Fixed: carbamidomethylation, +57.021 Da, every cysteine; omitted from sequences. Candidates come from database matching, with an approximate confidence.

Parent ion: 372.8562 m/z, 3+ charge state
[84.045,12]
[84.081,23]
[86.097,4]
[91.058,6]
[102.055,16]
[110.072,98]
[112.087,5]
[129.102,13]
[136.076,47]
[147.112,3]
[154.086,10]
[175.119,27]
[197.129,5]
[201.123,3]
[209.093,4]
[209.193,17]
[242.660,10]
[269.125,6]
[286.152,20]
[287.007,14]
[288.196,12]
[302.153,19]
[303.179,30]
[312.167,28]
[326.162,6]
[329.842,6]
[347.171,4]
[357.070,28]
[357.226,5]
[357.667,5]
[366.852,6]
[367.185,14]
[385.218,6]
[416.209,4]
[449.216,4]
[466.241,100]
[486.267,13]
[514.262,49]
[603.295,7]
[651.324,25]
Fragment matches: 175.119 y1 +R | 303.179 y2 +Q | 466.241 y3 +Y | 603.295 y4 +H | 302.153 y4++ | 416.209 y6++ +VE | 329.842 y7+++ +R | 286.152 b2 +ER | 385.218 b3 +V | 514.262 b4 +E | 651.324 b5 +H | 326.162 b5++ | 449.216 y3-NH3 | 357.667 y5-H2O++ | 269.125 b2-NH3 | 102.055 a1 | 357.226 a3 | 486.267 a4 | 366.852 precursor-H2O+++ | 367.185 precursor-NH3+++ | 84.045 E-H2O immonium | 110.072 H immonium | 112.087 R-NH3 immonium | 136.076 Y immonium
Match: ERVEHYQR
Certainty: high, 99%
Alternative assignments: -
Mods: none | Explained intensity: 74% | Backbone bonds with an ion: 7 of 7 | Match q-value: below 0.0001 | Taxon: Amycolatopsis mediterranei | Stretches of unproven order: none

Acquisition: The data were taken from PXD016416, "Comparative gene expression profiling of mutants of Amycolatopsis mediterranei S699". Sample from Amycolatopsis mediterranei S699. Conditions of this sample: material: cells. The protease here was trypsin. Tandem mass spectra were obtained on Q Exactive.